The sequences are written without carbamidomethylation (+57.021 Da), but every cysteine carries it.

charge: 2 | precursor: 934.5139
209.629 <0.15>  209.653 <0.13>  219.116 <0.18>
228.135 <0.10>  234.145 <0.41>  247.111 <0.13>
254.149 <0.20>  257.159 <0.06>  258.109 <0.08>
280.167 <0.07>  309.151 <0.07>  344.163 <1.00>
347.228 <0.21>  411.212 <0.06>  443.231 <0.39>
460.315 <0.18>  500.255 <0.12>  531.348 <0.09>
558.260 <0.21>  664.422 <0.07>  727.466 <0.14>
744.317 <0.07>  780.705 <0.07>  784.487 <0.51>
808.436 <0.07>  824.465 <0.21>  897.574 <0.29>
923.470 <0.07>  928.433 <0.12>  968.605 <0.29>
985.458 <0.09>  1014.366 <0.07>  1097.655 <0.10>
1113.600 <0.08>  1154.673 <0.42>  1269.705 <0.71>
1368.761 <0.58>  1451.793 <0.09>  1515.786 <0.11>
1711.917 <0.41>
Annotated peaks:
m/z 219.116: int. VM(ox)-CO
m/z 234.145: y2
m/z 247.111: int. VM(ox)
m/z 254.149: b3
m/z 258.109: int. GEA
m/z 344.163: int. PVM(ox)
m/z 347.228: y3
m/z 443.231: int. VPVM(ox)
m/z 460.315: y4
m/z 500.255: b5
m/z 531.348: y5
m/z 558.260: int. PVM(ox)VN(deam)
m/z 727.466: y7
m/z 784.487: y8
m/z 897.574: y9
m/z 968.605: y10
m/z 1097.655: y11
m/z 1154.673: y12
m/z 1269.705: y13
m/z 1368.761: y14
m/z 1515.786: y15
m/z 1711.917: y17
First choice: GVPVM(ox)VN(deam)GEALGPVALISK 0.99
PTMs: oxidation on M5 and deamidation on N7 | Molecular formula: C83H142N20O26S | Precursor error: +0.4 ppm | Backbone bonds with an ion: 15 of 18 | Protein match: Argininosuccinate synthase (argG, B1XN65) | Observed mass: 1867.013 Da

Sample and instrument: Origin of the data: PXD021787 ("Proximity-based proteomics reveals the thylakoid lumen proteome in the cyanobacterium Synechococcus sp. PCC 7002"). Species listed for the study: Synechococcus sp. and Picosynechococcus sp. PCC 7002. Experimental condition: strain: PCC 7002; material: cells; medium: A+ medium, 37 °C, continuous light; treatment: biotin-phenol 2.5 mM 30 min then H2O2 10 mM 1 min (APEX2 labelling); extract: streptavidin enrichment of biotinylated proteins, on-bead trypsin digest. For digestion, trypsin was used. The mass spectrometer used for acquisition was Q Exactive HF-X. Processing: isotope clusters collapsed and converted to charge 1; other peaks left as measured.